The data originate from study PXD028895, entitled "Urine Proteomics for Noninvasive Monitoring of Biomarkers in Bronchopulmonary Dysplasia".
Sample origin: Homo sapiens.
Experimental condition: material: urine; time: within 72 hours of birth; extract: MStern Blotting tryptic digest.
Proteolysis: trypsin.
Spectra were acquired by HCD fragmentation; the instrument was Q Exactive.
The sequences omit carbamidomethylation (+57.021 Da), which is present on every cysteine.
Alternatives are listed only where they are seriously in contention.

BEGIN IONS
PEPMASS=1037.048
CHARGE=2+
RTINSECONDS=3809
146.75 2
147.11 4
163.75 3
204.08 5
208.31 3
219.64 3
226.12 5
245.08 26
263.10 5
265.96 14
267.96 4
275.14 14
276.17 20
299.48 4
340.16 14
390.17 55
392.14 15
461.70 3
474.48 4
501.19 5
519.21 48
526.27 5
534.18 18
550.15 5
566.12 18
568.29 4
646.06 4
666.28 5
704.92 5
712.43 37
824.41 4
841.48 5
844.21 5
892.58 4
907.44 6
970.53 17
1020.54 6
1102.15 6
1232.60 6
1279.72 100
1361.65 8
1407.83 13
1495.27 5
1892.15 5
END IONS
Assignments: 147.11 y1 +K, 712.43 y6, 841.48 y7 +E, 970.53 y8 +E, 1279.72 y11 +PLV, 1407.83 y12 +K, 275.14 b2 +[+27.9949]-VF, 390.17 b3 +D, 519.21 b4 +E, 666.28 b5 +F, 1232.60 b10, 1361.65 b11 +E, 907.44 b15(2+), 501.19 b4-H2O, 226.12 int. PQ, 245.08 int. DE, 263.10 int. FD, 276.17 int. FK, 340.16 int. PQN, 392.14 int. FDE
Putative peptide: [+27.9949]-VFDEFKPLVEEPQNLIK
Estimated probability: 0.90
PTMs: formylation on the N-terminus; Chemical formula: C97H149N21O29; Calculated monoisotopic mass: 2072.0830 Da; Intensity explained: 74%; Cleavages seen: 10 of 16; Source protein: Albumin (ALB, P02768)